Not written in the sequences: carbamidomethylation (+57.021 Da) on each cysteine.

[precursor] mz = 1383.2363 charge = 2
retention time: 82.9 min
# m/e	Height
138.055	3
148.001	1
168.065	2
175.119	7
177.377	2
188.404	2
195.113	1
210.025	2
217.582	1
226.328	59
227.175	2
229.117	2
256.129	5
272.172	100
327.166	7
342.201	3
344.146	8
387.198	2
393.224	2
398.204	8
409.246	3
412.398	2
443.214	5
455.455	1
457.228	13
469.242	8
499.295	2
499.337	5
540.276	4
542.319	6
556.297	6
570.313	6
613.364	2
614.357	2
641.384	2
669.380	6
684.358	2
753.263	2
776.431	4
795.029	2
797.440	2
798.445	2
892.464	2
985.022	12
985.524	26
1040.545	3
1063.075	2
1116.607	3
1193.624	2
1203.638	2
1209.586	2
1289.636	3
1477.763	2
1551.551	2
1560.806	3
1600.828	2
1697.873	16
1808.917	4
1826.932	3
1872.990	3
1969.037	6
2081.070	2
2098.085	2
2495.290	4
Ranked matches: {"LLDDLVQPPTITQQSPKDYIIDPR": "99%"}
PTMs: none
Theoretical neutral mass: 2764.4647 Da
Mass error: -2.4 ppm
Matched intensity: 56%
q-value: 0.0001
Precursor neutral mass: 2764.458 Da
Annotation: {"272.172": "y_2", "985.524": "y_17++ 13C", "457.228": "b_4", "985.022": "y_17++", "344.146": "int(LDD)", "175.119": "y_1", "542.319": "a_5", "570.313": "b_5", "1969.037": "y_17", "669.380": "b_6", "443.214": "int(DDLV)", "776.431": "y_6", "1116.607": "y_9", "1560.806": "y_13", "1040.545": "y_18-NH3++", "342.201": "b_3", "409.246": "int(PPTI)", "641.384": "a_6", "227.175": "b_2", "1203.638": "y_10", "613.364": "y_5", "797.440": "b_7", "229.117": "int(LD)", "387.198": "y_3", "195.113": "int(PP)"}

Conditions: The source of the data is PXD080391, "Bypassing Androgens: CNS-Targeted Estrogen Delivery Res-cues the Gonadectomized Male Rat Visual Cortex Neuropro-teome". Sampled organism(s): Rattus norvegicus. Sample conditions: strain: Brown Norway; material: visual cortex. Protease used: trypsin. The data come from Orbitrap Exploris 480.